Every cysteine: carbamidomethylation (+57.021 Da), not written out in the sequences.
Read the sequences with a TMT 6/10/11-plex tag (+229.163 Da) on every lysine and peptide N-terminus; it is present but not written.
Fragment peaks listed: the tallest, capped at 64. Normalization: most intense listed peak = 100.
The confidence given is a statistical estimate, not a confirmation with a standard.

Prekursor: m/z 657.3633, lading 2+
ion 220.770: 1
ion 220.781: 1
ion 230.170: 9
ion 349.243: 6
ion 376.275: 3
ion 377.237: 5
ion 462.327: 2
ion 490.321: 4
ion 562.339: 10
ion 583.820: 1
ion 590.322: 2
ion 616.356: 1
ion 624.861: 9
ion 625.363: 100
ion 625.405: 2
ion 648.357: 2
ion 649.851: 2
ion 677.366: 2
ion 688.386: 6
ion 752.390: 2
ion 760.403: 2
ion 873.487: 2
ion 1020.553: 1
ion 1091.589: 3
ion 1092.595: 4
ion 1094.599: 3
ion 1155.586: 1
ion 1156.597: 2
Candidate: FLM(+15.99)DGEK [very high]
Precursor error: +1.4 ppm; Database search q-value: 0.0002; Neutral mass: 1312.712 Da; Residues whose order the peaks leave open: G5-E6
Ion assignments: 230.170: whole tag, 349.243: a1, 376.275: y1, 377.237: b1, 462.327: a2, 490.321: b2, 562.339: y3, 625.363: prec-CH4SO 2+, 648.357: prec-H2O 2+, 677.366: y4, 688.386: b4-CH4SO, 752.390: b4, 760.403: y5-CH4SO, 873.487: y6-CH4SO

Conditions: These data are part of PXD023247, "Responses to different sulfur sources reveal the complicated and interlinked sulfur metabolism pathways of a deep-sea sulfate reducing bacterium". The origin of the sample is Oceanidesulfovibrio marinus. Experimental condition: run type: fraction series; strain: CS1; material: cells. The sample was digested using trypsin. The spectra come from Q Exactive Plus, and fragmentation was by HCD.